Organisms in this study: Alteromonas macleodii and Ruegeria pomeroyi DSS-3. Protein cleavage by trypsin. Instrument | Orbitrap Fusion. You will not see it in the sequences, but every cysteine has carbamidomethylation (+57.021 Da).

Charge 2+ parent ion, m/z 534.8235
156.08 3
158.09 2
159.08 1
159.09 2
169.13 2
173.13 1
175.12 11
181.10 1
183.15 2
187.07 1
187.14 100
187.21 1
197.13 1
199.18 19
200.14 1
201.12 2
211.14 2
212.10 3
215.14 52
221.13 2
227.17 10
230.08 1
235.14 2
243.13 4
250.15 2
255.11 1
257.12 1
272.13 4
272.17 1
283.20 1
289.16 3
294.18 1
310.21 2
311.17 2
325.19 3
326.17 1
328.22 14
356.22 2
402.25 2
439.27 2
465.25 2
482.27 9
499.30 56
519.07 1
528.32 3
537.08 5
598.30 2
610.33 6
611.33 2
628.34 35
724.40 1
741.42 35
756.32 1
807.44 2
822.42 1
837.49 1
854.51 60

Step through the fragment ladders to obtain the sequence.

The precursor appears at m/z 534.8235 with charge 2+; its neutral mass is 1067.632 Da.

y ladder as read from the C-terminus, with water plus a proton (19.018) as the base:
y1 175.12: +156.10 = R
y2 289.16: +114.04 = N
y3 402.25: +113.09 = L/I
y4 499.30: +97.05 = P
y5 628.34: +129.04 = E
y6 741.42: +113.08 = L/I
y7 854.51: +113.09 = L/I
From the final y ion to the full peptide (MH+): 214.13 = a gap that could be L/I + T

b ladder from the N-terminus, baseline proton = 1.007:
b2 215.14: +214.13 = a gap that could be L/I + T
b3 328.22: +113.08 = L/I

Partial sequence: (214.13 Da)LLEPLNR. I and L are not distinguished.

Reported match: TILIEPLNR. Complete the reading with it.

TI accounts for the 214.13 gap (calc. 214.132).
Whole peptide: calculated 1067.634 Da, measured 1067.632.

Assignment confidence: 99%
Labelled peaks:
- 158.09: y1-NH3
- 175.12: y1
- 183.15: int PL-CO
- 187.14: a2
- 197.13: b2-H2O
- 199.18: int IL-CO
- 211.14: int PL
- 215.14: b2
- 227.17: int IL
- 243.13: int IE
- 250.15: y4²⁺
- 272.13: y2-NH3
- 289.16: y2
- 310.21: b3-H2O
- 325.19: int PLN
- 328.22: b3
- 356.22: int LIE
- 402.25: y3
- 482.27: y4-NH3
- 499.30: y4
- 610.33: y5-H2O
- 628.34: y5
- 724.40: y6-NH3
- 741.42: y6
- 837.49: y7-NH3
- 854.51: y7